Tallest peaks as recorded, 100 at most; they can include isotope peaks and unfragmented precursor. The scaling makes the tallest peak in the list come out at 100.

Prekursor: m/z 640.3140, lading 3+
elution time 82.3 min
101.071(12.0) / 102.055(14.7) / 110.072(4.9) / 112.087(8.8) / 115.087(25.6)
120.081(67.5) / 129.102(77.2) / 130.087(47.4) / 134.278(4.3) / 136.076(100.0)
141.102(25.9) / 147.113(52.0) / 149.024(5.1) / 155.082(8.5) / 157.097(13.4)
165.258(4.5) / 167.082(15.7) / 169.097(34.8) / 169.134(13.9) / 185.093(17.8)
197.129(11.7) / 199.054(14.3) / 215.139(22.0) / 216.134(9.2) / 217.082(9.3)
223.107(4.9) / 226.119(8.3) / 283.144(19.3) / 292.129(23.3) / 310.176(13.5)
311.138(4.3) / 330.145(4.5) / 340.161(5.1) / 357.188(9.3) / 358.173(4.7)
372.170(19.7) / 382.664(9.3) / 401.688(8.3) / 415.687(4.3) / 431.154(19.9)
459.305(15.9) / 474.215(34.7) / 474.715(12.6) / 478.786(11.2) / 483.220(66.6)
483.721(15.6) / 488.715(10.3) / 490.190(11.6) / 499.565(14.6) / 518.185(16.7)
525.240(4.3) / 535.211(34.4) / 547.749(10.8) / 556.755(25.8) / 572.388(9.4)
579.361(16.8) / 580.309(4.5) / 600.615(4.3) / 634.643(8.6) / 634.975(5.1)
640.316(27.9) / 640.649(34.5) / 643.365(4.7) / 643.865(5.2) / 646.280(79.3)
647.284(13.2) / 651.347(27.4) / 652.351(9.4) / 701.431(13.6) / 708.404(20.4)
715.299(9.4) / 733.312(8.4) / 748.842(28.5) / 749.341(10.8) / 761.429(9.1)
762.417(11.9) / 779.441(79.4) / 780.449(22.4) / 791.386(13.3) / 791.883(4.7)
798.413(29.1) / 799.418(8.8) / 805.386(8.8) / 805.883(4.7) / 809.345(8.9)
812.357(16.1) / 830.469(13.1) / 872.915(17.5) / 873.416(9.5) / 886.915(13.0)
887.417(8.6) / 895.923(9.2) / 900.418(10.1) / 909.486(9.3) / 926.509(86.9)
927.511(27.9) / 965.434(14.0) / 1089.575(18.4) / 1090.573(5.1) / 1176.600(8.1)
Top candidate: C(pyrocam)MRSKPSYFAERLYK (confidence 70%) or anything else (confidence 30%)
Observed mass: 1917.920 Da
Assignments:
102.06,Imm-E
112.09,Imm-R-NH3
120.08,Imm-F
129.10,y1-H2O
130.09,y1-NH3
136.08,Imm-Y
147.11,y1
157.10,internal-PS-CO
167.08,internal-PS-H2O
185.09,internal-PS
216.13,internal-SK
283.14,internal-YF-CO
310.18,y2
311.14,internal-YF
357.19,internal-AER
372.17,b6++
415.69,b7++
431.15,b3
490.19,a4
518.19,b4
579.36,y4
634.64,parent-NH3+++
634.98,parent-NH3+++ isotope
640.32,parent+++
640.65,parent+++ isotope
646.28,b5
647.28,b5 isotope
708.40,y5
748.84,b12++
749.34,b12++ isotope
761.43,y6-H2O
762.42,y6-NH3
779.44,y6
780.45,y6 isotope
805.39,b13++
805.88,b13++ isotope
812.36,b7-H2O
886.92,b14++
887.42,b14++ isotope
909.49,y7-NH3
926.51,y7
927.51,y7 isotope
1089.58,y8
1090.57,y8 isotope
1176.60,y9

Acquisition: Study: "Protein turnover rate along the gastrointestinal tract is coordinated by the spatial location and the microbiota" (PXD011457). Material from Mus musculus was analysed. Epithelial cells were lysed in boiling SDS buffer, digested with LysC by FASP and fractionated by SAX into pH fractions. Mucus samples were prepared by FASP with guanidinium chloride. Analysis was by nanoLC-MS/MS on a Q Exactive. Experimental condition: fraction: SAX fraction pH 11. These are HCD spectra.